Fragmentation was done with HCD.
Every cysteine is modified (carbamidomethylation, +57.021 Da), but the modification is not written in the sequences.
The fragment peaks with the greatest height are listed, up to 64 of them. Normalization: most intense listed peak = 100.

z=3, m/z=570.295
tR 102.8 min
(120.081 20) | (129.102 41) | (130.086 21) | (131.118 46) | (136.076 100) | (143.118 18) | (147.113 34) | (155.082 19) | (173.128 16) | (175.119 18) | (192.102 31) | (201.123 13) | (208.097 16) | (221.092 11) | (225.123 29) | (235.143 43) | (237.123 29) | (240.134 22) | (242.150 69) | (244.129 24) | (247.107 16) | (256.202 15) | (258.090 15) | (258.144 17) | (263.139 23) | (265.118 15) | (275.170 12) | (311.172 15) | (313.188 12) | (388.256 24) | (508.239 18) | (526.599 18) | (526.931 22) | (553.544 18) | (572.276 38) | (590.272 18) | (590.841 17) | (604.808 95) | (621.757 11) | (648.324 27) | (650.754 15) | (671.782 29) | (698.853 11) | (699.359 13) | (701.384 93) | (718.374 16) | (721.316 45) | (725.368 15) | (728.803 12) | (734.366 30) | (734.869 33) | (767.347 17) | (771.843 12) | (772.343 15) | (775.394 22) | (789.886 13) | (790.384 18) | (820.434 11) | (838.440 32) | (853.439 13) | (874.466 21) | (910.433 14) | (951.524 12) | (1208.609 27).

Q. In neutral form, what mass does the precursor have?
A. Evaluating 3 × (m/z − 1.00728) gives 1707.863 Da.

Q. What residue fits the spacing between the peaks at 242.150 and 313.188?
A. The spacing of 71.038 matches alanine (A), whose residue mass is 71.037.

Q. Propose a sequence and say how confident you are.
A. IQATSPCLHPTDLQK 0.99

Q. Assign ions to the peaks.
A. 147.113 is y1+, 275.170 is y2+, 388.256 is y3+, 701.384 is y6+, 838.440 is y7+, 951.524 is y8+, 1208.609 is y10+, 604.808 is y10++, 648.324 is y11++, 698.853 is y12++, 734.366 is y13++, 242.150 is b2+, 313.188 is b3+, 129.102 is y1-H2O+, 130.086 is y1-NH3+, 258.144 is y2-NH3+, 820.434 is y7-H2O+, 725.368 is y13-H2O++, 789.886 is y14-NH3++, 225.123 is b2-NH3+, 699.359 is y12++ iso1, 734.869 is y13++ iso1, 790.384 is y14-NH3++ iso1

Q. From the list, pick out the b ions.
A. b2 and b3.

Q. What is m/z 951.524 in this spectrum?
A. The ion observed at m/z 951.524 is y8+. It represents the last 8 residues (LHPTDLQK), charge 1+.

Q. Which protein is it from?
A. N-acylneuraminate cytidylyltransferase (CMAS, Q8NFW8), residues 142 to 156.

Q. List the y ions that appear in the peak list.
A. y1, y2, y3, y6, y7, y8, y10, y11, y12 and y13.